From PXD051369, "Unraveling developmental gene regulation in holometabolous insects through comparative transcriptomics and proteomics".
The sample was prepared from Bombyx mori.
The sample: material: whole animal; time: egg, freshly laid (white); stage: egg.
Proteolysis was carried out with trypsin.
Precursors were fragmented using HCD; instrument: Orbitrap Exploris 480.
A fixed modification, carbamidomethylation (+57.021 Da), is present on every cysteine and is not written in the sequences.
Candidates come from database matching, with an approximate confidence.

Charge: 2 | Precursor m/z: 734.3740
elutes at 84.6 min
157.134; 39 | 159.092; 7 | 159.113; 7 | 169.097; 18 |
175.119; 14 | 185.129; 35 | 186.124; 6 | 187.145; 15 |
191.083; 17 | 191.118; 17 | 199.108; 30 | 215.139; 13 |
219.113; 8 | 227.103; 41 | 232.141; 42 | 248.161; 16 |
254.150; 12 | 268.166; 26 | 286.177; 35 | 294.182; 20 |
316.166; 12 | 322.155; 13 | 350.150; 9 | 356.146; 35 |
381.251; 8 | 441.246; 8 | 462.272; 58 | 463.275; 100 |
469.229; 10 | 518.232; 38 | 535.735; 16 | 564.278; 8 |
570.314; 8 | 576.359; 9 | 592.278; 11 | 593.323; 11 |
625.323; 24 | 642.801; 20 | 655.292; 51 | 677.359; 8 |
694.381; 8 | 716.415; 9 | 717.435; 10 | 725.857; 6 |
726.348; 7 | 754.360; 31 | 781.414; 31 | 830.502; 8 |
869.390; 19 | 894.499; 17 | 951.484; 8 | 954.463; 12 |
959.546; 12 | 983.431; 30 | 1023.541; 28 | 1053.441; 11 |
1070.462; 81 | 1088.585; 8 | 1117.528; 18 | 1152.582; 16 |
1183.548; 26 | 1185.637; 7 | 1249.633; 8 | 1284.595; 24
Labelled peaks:
781.41  y7+
1023.54  y9+
625.32  y11++
894.50  y8+
191.12  a2+
1152.58  y10+
248.16  y2+
316.17  b3+
959.55  y9-CH4SO+
593.32  y11-CH4SO++
677.36  y6-NH3+
830.50  y8-CH4SO+
1249.63  y11+
694.38  y6+
1088.59  y10-CH4SO+
219.11  b2+
1185.64  y11-CH4SO+
725.86  p-NH3++
Proposed peptides:
1. FAPEEISSM[+15.9949]VLTK (prob. 99%)
PTMs: oxidation on M9; Elemental formula: C65H106N14O22S; Theoretical neutral mass: 1466.7327 Da; Matched intensity: 19%; Cleavages seen: 7 of 12; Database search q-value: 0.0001; Order not shown by the fragments: F1-A2, S8-L11, T12-K13